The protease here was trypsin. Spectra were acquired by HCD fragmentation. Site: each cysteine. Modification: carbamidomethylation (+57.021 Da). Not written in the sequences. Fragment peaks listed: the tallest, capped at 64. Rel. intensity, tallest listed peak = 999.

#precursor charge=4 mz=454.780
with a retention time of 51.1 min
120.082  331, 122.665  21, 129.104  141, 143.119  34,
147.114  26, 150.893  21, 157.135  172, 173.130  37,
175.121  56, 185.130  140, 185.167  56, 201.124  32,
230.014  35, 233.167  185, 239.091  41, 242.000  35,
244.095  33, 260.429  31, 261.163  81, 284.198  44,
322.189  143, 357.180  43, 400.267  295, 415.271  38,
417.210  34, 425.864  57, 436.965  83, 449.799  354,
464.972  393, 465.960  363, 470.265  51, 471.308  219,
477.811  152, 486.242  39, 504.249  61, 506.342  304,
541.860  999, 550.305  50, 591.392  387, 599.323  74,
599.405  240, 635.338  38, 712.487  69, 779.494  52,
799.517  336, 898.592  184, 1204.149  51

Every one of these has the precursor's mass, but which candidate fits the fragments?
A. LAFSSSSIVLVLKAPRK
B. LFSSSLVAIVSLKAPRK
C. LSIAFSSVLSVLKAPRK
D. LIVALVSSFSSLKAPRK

Option B, LFSSSLVAIVSLKAPRK. Matched b and y ion counts: 6 for A, 13 for B, 9 for C and 6 for D.

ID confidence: high, 90%
Ion assignments: 120.08 [imm F]; 129.10 [y1-H2O]; 147.11 [y1]; 157.14 [internal-AI-CO]; 173.13 [internal-SL-CO]; 185.13 [internal-AI]; 201.12 [internal-SL]; 233.17 [a2]; 261.16 [b2]; 284.20 [internal-LVA]; 400.27 [y3]; 449.80 [y8++]; 471.31 [y4]; 504.25 [b5-H2O]; 506.34 [y9++]; 541.86 [y10++]; 591.39 [y11++]; 599.41 [y5]; 635.34 [b6]; 712.49 [y6]; 799.52 [y7]; 898.59 [y8]